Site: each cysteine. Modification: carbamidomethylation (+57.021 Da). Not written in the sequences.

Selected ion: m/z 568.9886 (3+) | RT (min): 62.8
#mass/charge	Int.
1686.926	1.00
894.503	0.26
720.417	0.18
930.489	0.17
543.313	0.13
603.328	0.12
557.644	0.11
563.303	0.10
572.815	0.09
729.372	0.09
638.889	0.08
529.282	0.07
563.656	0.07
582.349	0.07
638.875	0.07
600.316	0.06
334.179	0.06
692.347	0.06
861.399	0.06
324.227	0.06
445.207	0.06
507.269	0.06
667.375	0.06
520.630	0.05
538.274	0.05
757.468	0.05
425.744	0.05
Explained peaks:
y5: 543.31
y8 +HTL: 894.50
y11^2 +GLV: 582.35
y12^2 +L: 638.89
y13^2 +Y: 720.42
b8-H2O: 930.49
b10-H2O^2: 572.82
precursor-NH3^3: 563.30
internal LPI: 324.23
internal YLG: 334.18
Candidate: QHYLGLVHTLPIADK
Chance of being right: 0.90
Molecular formula: C79H125N21O21
Error: +4.7 ppm
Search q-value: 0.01
Neutral mass: 1703.944 Da

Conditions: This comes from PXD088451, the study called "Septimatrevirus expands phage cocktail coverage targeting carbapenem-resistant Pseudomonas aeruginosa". The proteins had been digested by trypsin. For these measurements the instrument was timsTOF HT.